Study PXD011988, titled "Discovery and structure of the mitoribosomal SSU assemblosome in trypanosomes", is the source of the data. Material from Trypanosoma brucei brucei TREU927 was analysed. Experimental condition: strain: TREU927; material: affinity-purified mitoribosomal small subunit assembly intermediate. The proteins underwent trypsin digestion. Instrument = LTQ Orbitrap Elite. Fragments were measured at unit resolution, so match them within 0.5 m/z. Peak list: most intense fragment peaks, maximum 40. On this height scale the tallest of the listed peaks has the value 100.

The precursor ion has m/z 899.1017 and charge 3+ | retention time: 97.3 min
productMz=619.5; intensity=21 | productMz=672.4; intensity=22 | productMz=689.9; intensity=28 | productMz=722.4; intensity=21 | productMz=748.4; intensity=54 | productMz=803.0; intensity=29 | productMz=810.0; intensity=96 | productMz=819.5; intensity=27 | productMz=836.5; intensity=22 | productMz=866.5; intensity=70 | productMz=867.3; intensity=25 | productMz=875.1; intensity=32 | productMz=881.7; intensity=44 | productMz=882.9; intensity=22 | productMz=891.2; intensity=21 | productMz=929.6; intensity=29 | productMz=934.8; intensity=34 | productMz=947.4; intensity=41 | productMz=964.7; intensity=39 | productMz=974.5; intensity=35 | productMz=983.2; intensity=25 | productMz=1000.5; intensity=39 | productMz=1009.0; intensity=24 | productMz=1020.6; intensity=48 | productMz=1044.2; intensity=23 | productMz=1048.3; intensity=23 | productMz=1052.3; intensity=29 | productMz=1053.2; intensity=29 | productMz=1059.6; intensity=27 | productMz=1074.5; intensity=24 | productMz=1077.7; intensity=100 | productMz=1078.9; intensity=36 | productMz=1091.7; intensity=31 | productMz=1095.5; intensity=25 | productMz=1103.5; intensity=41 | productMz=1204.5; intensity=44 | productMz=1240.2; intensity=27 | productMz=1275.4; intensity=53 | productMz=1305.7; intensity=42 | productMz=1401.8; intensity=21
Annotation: 619.5 -> y7, 748.4 -> y8, 803.0 -> b13^2, 810.0 -> y16^2, 819.5 -> y9, 866.5 -> y17^2, 964.7 -> b8, 974.5 -> b17^2, 1020.6 -> y11, 1044.2 -> y20-H2O^2, 1053.2 -> y20^2, 1059.6 -> b9-H2O, 1077.7 -> b9, 1078.9 -> b9 M+1, 1091.7 -> y12, 1204.5 -> b22^2, 1275.4 -> b24^2, 1305.7 -> b11
Possible sequences:
  LMMNTELMLPMWIASNAEGAMAAAK | very likely, 90%
Chemical formula: C116H191N29O34S5; Monoisotopic mass: 2694.2712 Da; Backbone bonds with an ion: 11 of 24; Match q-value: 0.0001; Source protein: Uncharacterized protein (Tb05.26K5.450, Q57ZV7)